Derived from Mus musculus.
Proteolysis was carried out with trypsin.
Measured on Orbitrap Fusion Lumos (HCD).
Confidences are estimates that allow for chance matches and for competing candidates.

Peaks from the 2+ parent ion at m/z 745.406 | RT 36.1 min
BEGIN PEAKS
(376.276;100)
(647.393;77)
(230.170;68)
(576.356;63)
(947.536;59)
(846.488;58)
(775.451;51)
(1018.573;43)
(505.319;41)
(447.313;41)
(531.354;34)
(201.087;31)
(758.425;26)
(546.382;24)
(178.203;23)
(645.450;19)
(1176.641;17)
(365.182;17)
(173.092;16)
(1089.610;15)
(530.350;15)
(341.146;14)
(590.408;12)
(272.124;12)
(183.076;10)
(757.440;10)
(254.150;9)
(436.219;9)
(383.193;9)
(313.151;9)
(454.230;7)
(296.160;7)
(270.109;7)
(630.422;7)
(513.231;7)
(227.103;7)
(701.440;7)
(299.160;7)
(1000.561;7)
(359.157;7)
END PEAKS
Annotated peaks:
- 376.28: y1 +K(+229.16)
- 505.32: y2 +E
- 576.36: y3 +A
- 647.39: y4 +A
- 775.45: y5 +Q
- 846.49: y6 +A
- 947.54: y7 +T
- 1018.57: y8 +A
- 1089.61: y9 +A
- 1176.64: y10 +S
- 201.09: b2 +EA
- 757.44: y5-H2O
- 758.43: y5-NH3
- 1000.56: y8-H2O
- 183.08: b2-H2O
- 296.16: b3-H2O
- 383.19: b4-H2O
- 454.23: b5-H2O
- 173.09: a2
- 272.12: int AAE
- 230.17: cleaved tag
Suggested sequence: EALSAATAQAAEK(+229.16) (prob. 99%)
PTMs: a TMT 6/10/11-plex tag on K13
Share of listed intensity explained: 73%
Bond coverage: 11 of 12
Protein: Intermembrane lipid transfer protein VPS13C (Vps13c, Q8BX70)
Taxon: Mus musculus
Measured neutral mass: 1488.797 Da
Order not fixed by the main ion series: E1-A2